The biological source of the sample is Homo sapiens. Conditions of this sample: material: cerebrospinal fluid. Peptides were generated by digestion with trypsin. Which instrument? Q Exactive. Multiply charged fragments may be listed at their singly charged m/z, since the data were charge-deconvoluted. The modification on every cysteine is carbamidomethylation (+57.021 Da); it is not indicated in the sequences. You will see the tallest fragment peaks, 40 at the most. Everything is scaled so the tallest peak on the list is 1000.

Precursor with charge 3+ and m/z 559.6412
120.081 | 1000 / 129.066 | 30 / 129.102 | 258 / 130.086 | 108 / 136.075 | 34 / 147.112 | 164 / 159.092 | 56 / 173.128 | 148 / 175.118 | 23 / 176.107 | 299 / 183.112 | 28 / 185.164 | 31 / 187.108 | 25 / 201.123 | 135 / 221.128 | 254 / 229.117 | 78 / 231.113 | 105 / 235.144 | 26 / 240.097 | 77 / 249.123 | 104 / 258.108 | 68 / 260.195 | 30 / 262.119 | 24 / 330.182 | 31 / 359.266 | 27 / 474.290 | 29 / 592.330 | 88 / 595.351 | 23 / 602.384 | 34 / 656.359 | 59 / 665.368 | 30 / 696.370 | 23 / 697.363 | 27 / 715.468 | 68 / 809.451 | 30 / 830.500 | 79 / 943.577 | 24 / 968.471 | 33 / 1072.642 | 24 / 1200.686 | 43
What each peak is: 147.112: y1 +K, 260.195: y2 +L, 359.266: y3 +V, 474.290: y4 +D, 602.384: y5 +K, 715.468: y6 +L, 830.500: y7 +D, 943.577: y8 +I, 1072.642: y9 +E, 1200.686: y10 +Q, 665.368: y11(2+) +E, 249.123: b2 +FT, 129.102: y1-18, 130.086: y1-17, 592.330: y10-17(2+), 656.359: y11-18(2+), 231.113: b2-18, 330.182: b3-18, 221.128: a2, 173.128: int TV-28, 183.112: int TV-18, 201.123: int TV, 229.117: int VE, 240.097: int EQ-18, 258.108: int EQ, 120.081: Imm-F
Proposed sequence: FTVEQEIDLKDVLK (prob. 99%)
Chemical formula: C76H125N17O25
Matched intensity: 82%
Backbone bonds with an ion: 12 of 13
Protein match: Neuroserpin (SERPINI1, Q99574)
Position in protein: 295-308
Organism: Homo sapiens
Order not shown by the fragments: F1-T2